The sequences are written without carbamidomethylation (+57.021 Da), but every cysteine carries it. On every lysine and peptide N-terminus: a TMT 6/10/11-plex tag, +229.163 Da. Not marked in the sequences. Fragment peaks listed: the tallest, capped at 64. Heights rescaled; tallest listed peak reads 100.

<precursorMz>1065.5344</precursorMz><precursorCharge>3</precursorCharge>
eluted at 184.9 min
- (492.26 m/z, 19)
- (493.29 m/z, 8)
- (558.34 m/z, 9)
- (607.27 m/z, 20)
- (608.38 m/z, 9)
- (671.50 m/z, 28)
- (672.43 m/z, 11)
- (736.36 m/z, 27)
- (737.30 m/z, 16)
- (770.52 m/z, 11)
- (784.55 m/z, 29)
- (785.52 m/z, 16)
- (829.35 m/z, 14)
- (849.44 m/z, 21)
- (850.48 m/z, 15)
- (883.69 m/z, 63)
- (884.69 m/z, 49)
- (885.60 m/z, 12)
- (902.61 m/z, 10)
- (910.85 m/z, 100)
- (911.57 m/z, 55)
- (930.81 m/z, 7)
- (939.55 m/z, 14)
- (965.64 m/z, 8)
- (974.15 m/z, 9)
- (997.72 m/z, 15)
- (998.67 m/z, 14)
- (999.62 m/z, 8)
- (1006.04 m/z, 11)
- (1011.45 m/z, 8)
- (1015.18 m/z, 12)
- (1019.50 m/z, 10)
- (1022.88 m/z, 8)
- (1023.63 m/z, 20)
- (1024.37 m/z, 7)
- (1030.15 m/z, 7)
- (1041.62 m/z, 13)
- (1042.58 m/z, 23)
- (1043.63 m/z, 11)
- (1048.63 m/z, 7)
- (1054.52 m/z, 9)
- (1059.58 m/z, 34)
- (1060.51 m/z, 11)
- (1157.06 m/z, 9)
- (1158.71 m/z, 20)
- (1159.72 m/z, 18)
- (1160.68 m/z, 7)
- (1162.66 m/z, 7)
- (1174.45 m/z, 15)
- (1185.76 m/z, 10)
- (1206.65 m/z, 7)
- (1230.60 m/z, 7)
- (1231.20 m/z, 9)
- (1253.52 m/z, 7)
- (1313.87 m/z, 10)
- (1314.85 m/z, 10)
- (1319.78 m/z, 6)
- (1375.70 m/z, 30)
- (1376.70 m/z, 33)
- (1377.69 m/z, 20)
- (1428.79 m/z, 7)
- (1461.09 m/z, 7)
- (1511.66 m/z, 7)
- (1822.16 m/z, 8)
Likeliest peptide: SQLLLVNSTQDNNYGCVPLLEDSETR (99%)
Monoisotopic mass: 3193.5764 Da
Precursor error: +1.6 ppm
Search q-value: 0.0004
Protein match: TRAF family member-associated NF-kappa-B activator (TANK, Q92844)
Protein's organism: Homo sapiens
Observed mass: 3193.581 Da
Peaks accounted for:
492.26 y4+
493.29 y4+ M+1
558.34 b3+
607.27 y5+
608.38 y5+ M+1
671.50 b4+
672.43 b4+ M+1
736.36 y6+
737.30 y6+ M+1
784.55 b5+
785.52 b5+ M+1
829.35 b13++
849.44 y7+
883.69 b6+
910.85 b14++
997.72 b7+
1041.62 y9-H2O+
1042.58 y9-NH3+
1043.63 y9-NH3+ M+1
1059.58 y9+
1060.51 y9+ M+1
1158.71 y10+
1159.72 y10+ M+1
1185.76 b9+
1313.87 b10+
1314.85 b10+ M+1
1375.70 y12+
1428.79 b11+

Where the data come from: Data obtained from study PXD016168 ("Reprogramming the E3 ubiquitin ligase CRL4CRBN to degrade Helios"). Organism of origin: Homo sapiens. The sample: run type: fraction series; strain: Jurkat; material: cells; health: T-cell acute lymphoblastic leukemia cell line; time: 4 hours; tmt channels: vehicle (DMSO) x3, ALV1 1 µM, ALV2 1 µM; fraction: 10. The digestion used trypsin. Tandem mass spectra were obtained on Orbitrap Fusion Lumos by means of CID fragmentation. Fragments were measured at unit resolution, so match them within 0.5 m/z.